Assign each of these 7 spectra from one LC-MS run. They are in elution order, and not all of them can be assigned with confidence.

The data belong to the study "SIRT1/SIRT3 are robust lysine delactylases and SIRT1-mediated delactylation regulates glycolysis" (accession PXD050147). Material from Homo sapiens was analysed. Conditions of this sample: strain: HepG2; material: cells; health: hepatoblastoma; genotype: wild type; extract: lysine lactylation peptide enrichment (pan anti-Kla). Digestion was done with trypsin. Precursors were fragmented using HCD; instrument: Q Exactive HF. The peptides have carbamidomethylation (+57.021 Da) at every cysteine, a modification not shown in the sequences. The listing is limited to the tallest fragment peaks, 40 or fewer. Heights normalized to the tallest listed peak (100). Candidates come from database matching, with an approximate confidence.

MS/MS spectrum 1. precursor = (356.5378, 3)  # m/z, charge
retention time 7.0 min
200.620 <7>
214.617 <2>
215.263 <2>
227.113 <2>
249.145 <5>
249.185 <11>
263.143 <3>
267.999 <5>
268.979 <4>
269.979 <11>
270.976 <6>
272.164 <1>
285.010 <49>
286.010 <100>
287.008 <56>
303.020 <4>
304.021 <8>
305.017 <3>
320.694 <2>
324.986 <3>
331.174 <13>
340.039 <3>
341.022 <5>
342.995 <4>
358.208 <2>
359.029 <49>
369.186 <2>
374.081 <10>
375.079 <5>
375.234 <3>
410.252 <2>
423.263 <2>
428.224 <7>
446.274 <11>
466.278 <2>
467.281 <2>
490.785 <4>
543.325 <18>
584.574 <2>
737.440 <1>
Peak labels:
375.234 y2
446.274 y3
543.325 y4
272.164 y4^2+
320.694 y5^2+
737.440 y6
490.785 y8^2+
331.174 b3
428.224 b4
214.617 b4^2+
263.143 b5^2+
358.208 y2-NH3
Candidates:
  SSRPPPAK(lac)R	very likely
Modified residues: lactylation on K8; Organism: Homo sapiens; Measured neutral mass: 1066.592 Da; Order taken from the database: S2-R3, K8-R9

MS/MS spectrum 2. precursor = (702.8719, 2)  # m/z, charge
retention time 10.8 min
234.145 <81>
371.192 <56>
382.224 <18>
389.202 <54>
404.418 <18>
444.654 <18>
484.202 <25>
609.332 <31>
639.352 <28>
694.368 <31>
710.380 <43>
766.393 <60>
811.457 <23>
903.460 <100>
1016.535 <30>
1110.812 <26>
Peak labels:
234.145 y2
766.393 y8
903.460 y9
1016.535 y10
389.202 b3
639.352 b5
710.380 b6
371.192 b3-H2O
694.368 p-NH3^2+
Candidates:
  TSK(lac)LHATTSTASK	toss-up
Measured neutral mass: 1403.729 Da

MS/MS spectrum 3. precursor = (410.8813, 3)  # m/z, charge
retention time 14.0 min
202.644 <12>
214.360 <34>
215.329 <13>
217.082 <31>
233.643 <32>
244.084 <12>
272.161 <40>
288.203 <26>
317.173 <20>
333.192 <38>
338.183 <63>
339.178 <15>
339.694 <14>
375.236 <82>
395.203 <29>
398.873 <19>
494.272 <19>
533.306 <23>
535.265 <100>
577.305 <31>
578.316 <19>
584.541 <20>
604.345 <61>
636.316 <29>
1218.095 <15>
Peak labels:
288.203 y2
375.236 y3
535.265 y4
636.316 y5
338.183 b2
395.203 b3
494.272 b4
577.305 b5-H2O
Candidates:
  K(lac)HGVTTCSLR	very likely
Modified residues: lactylation on K1; Measured neutral mass: 1229.622 Da; Order taken from the database: K1-H2, L9-R10

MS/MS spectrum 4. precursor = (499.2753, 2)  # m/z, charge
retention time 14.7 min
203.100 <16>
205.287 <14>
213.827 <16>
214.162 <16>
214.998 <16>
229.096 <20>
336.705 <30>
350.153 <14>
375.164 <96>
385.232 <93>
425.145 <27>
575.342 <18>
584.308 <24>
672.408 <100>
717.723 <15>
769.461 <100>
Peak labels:
575.342 y4
672.408 y5
336.705 y5^2+
769.461 y6
385.232 y6^2+
229.096 b2
Candidates:
  NNPPLK(lac)SR	toss-up
Measured neutral mass: 996.536 Da

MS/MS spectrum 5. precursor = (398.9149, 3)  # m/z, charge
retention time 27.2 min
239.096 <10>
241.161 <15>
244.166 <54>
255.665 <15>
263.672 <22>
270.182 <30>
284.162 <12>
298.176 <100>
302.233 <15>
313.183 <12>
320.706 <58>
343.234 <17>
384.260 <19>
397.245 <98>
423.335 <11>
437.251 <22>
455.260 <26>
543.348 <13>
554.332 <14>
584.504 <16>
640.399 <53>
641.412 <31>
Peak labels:
244.166 y2
343.234 y3
543.348 y4
640.399 y5
320.706 y5^2+
455.260 b5
554.332 b6
437.251 b5-H2O
284.162 internal PSV
397.245 internal VPK(lac)
Candidates:
  AAKPSVPK(lac)VPK isolated at M+1	very likely
Modified residues: lactylation on K8; Organism: Homo sapiens; Measured neutral mass: 1193.723 Da (M+1 peak); Order taken from the database: A1-S5, P10-K11

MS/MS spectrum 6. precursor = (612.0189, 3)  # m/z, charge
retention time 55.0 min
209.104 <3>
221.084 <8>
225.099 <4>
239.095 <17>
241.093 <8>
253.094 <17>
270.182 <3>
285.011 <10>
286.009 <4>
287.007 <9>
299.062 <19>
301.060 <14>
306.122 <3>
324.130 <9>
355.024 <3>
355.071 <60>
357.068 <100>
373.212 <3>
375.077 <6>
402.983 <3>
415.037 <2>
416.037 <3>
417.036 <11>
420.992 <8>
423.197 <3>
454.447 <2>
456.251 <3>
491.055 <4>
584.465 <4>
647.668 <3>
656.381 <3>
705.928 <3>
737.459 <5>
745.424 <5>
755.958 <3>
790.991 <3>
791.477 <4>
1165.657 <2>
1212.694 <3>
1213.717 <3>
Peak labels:
737.459 y6
1212.694 y10
656.381 y11^2+
705.928 y12^2+
790.991 y14^2+
253.094 b2
324.130 b3
423.197 b4
306.122 b3-H2O
225.099 a2
Candidates:
  DHAVVVGVYRPPPK(lac)VK isolated at M+1	long shot
Measured neutral mass: 1833.035 Da (M+1 peak)

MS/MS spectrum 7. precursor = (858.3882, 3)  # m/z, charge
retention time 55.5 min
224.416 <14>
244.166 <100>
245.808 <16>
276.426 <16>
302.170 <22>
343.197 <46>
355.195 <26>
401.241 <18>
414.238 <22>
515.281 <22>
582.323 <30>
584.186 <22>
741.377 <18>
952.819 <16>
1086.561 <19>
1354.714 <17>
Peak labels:
244.166 y2
515.281 y5
343.197 b3
414.238 b4
582.323 b6
355.195 y3-H2O
Candidates:
  K(lac)AAAPAPEEEM(ox)DECEQALAAEPK	toss-up
Measured neutral mass: 2572.143 Da